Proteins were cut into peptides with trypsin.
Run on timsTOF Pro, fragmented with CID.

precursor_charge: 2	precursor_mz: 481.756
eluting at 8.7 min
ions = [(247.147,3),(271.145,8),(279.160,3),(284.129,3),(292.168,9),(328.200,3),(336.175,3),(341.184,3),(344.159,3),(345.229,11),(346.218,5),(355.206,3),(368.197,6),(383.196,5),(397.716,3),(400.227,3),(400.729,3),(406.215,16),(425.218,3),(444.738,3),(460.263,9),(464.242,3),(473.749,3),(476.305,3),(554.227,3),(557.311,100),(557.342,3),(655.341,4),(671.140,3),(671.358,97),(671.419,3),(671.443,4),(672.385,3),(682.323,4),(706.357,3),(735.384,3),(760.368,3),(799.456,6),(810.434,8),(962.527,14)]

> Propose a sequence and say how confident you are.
{"YKNPDAVR": "98%"}

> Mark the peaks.
mz,ion
279.16,y5^2
284.13,internal-PDA
292.17,b2
328.20,y3-NH3
336.18,y6^2
345.23,y3
383.20,internal-PDAV
400.23,y7^2
406.22,b3
460.26,y4
557.31,y5
671.36,y6
799.46,y7